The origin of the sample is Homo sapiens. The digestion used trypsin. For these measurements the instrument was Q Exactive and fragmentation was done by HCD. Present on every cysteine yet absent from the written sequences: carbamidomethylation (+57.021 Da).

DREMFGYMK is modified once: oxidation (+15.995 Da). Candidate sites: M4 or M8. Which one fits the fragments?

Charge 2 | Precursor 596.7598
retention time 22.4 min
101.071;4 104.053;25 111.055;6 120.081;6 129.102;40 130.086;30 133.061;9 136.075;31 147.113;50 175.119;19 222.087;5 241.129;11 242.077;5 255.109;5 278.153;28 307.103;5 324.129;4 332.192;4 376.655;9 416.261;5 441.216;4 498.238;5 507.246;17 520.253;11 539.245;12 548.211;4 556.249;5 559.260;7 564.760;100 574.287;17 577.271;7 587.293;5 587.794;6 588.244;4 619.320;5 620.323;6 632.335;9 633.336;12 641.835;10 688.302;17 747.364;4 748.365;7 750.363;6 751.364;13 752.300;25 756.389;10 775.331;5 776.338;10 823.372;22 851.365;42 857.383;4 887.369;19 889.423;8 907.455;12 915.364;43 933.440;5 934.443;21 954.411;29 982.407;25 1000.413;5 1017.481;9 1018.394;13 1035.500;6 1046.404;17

The site is M4, and the peptide is written DREM(+15.99)FGYMK. The ion evidence from y2 at 278.153, b6 at 752.300 and b7 at 915.364 matches a modified M4 and not a modification on M8.

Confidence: confident, 99%
Interpreted peaks: immonium M at 104.053, immonium F at 120.081, y1-H2O at 129.102, y1-NH3 at 130.086, immonium Y at 136.075, y1 at 147.113, b2-NH3 at 255.109, y2 at 278.153, b6++ at 376.655, y3 at 441.216, y4 at 498.238, y8-CH4SO++ at 507.246, y8++ at 539.245, b4 at 548.211, precursor-CH4SO++ at 564.760, precursor-NH3++ at 588.244, b6-CH4SO at 688.302, b6 at 752.300, b7-CH4SO at 851.365, y7-CH4SO at 857.383, a7 at 887.369, b7 at 915.364, b8-CH4SO at 982.407, b8 at 1046.404
Likely co-fragmented peptide: TRWDSELQR, 2+, precursor 595.80. Ions: y1 at 175.119, y3 at 416.261, b4 at 559.260, y5 at 632.335, y6 at 747.364, b6 at 775.331, y7 at 933.440